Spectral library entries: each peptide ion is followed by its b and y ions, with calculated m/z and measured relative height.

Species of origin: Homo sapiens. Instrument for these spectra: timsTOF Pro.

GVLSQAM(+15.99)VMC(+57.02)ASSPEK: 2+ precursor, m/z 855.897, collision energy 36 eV
{270.181, 836} = b3
{357.213, 999} = b4
{373.208, 740} = y3
{485.272, 353} = b5
{547.272, 568} = y5
{556.309, 775} = b6
{618.309, 517} = y6
{703.344, 388} = b7
{778.340, 853} = y7
{802.413, 181} = b8
{909.380, 568} = y8
{933.453, 715} = b9
{1008.449, 542} = y9
{1093.484, 586} = b10
{1155.484, 301} = y10
{1226.521, 172} = y11
{1354.580, 491} = y12

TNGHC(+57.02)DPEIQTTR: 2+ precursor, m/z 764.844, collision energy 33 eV
{377.214, 518} = y3
{505.273, 91} = y4
{685.236, 999} = b6
{959.479, 636} = y8
{1119.510, 681} = y9

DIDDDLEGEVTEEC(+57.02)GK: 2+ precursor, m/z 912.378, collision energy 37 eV
{229.118, 475} = b2
{344.145, 407} = b3
{364.165, 999} = y3
{459.172, 491} = b4
{493.208, 489} = y4
{574.199, 631} = b5
{622.250, 221} = y5
{687.283, 218} = b6
{723.298, 699} = y6
{816.326, 445} = b7
{822.366, 276} = y7
{873.347, 229} = b8
{951.409, 210} = y8
{1002.390, 273} = b9
{1008.430, 257} = y9
{1101.458, 106} = b10
{1137.473, 131} = y10
{1250.557, 142} = y11
{1331.548, 169} = b12
{1365.584, 199} = y12
{1460.591, 177} = b13
{1480.611, 60} = y13
{1595.638, 158} = y14

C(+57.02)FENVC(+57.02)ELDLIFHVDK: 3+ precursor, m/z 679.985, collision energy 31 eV
{308.106, 429} = b2
{437.149, 638} = b3
{498.267, 478} = y4
{550.311, 797} = y9++
{551.192, 882} = b4
{645.336, 417} = y5
{650.260, 190} = b5
{694.848, 582} = y11++
{744.382, 502} = y12++
{758.420, 202} = y6
{865.925, 999} = y14++
{871.504, 405} = y7
{986.531, 74} = y8
{1167.445, 270} = b9